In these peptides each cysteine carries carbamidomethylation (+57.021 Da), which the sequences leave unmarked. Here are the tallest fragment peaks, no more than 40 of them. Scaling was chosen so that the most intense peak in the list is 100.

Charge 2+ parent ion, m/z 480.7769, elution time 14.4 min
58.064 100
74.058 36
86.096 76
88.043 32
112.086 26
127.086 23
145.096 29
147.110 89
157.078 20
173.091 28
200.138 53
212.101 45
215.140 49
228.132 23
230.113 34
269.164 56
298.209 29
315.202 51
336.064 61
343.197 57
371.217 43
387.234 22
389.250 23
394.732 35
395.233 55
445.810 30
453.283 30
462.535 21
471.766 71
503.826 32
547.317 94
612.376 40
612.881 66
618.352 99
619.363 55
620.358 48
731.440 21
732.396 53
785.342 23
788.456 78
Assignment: ATGLASTLAR
Reliability: 90%
Alternatives: n/a
Monoisotopic mass: 959.5400 Da
Error: -0.8 ppm
Species: Equus caballus
Measured neutral mass: 959.539 Da
Fragment matches: imm(T) 74.058; imm(L/I) 86.096; imm(R-NH3) 112.086; a2+ 145.096; b2+ 173.091; b3-H2O+ 212.101; b3+ 230.113; a4+ 315.202; b4+ 343.197; y8++ 394.732; p-H2O++ 471.766; y5+ 547.317; y6+ 618.352; y7+ 731.440; y8+ 788.456

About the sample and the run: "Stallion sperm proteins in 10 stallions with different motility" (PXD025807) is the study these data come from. Sample: Equus caballus. Sample details: material: spermatozoa; method: reversed-phase UHPLC, positive ESI, Q-TOF, auto MS/MS, label-free. Cleavage enzyme: trypsin. Precursor fragmentation: CID.